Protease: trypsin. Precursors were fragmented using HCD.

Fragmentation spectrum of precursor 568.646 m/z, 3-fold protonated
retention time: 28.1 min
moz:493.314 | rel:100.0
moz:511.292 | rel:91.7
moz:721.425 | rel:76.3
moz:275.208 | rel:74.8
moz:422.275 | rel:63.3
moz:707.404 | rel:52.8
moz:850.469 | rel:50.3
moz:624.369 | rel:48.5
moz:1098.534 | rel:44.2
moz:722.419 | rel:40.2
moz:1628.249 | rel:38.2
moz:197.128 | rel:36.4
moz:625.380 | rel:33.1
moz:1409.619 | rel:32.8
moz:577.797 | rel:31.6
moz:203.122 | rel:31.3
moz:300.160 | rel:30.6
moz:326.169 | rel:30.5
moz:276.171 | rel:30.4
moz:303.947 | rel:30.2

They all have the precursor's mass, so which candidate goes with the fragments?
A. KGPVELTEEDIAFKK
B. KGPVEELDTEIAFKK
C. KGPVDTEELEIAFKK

Choice A, KGPVELTEEDIAFKK. Matching b and y ions: 8 for A, 5 for B and 4 for C.

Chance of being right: 0.99
Fragment matches: y4 at 493.314, b5 at 511.292, y6 at 721.425, y2 at 275.208, y3 at 422.275, b7-H2O at 707.404, y7 at 850.469, b6 at 624.369, b10 at 1098.534, internal-PV at 197.128, internal-PVE at 326.169, internal-FK at 276.171